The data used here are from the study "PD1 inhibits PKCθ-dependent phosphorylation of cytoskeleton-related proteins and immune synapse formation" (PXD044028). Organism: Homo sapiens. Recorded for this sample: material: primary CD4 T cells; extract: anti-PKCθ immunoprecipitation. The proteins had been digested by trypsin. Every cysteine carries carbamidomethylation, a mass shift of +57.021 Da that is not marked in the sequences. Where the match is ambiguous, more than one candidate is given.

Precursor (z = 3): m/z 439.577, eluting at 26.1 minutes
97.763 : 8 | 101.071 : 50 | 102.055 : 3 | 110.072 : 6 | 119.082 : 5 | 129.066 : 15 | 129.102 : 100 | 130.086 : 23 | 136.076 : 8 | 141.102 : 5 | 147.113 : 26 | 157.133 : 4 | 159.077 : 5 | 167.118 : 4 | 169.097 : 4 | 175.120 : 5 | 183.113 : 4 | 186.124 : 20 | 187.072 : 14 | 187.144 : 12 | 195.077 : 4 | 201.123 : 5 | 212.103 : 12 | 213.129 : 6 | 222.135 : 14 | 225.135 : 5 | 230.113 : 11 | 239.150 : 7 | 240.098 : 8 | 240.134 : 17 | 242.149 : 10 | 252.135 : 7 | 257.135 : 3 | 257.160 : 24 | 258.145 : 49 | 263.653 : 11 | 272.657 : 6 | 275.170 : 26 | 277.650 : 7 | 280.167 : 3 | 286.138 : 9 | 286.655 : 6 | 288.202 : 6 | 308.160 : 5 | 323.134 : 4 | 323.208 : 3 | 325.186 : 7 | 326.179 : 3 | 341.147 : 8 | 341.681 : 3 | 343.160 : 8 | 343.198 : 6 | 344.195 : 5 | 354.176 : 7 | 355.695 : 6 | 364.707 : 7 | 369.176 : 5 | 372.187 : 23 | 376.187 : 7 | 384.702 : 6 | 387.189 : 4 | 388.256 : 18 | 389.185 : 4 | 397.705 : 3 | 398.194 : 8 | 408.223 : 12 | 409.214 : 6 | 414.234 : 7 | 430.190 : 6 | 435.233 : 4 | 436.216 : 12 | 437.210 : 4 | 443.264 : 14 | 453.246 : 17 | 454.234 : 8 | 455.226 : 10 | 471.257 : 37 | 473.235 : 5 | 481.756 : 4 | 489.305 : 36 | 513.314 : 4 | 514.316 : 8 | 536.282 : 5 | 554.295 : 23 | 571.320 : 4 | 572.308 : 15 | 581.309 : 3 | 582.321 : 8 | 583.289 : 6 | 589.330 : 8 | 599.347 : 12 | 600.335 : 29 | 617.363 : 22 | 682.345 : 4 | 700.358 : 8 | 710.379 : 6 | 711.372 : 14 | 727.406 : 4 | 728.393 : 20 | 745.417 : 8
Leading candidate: GKGEVTQQTIQK [near certain]
Molecular formula: C55H97N17O20
Monoisotopic mass: 1315.7096 Da
Bond coverage: 9 of 11
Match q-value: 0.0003
Explained peaks: 101.071 (Q immonium), 102.055 (E immonium), 129.102 (y_1-H2O), 130.086 (y_1-NH3), 147.113 (y_1), 159.077 (int GE-CO), 169.097 (b_2-NH3), 183.113 (int VT-H2O), 186.124 (b_2), 187.072 (int GE), 201.123 (int VT), 212.103 (int TQ-H2O), 225.135 (b_3-H2O), 230.113 (int TQ), 242.149 (int IQ), 257.160 (y_2-H2O), 258.145 (y_2-NH3), 275.170 (y_2), 277.650 (b_6-H2O^2), 286.138 (int GEV), 286.655 (b_6^2), 325.186 (int QTI-H2O), 341.681 (b_7-H2O^2), 343.198 (int QTI), 344.195 (a_4), 354.176 (b_4-H2O), 364.707 (y_6-NH3^2), 372.187 (b_4), 387.189 (int GEVT), 388.256 (y_3), 414.234 (int KGEV), 443.264 (a_5), 453.246 (b_5-H2O), 454.234 (b_5-NH3), 471.257 (b_5), 489.305 (y_4), 554.295 (b_6-H2O), 572.308 (b_6), 599.347 (y_5-H2O), 600.335 (y_5-NH3), 617.363 (y_5), 682.345 (b_7-H2O), 700.358 (b_7), 727.406 (y_6-H2O), 728.393 (y_6-NH3), 745.417 (y_6)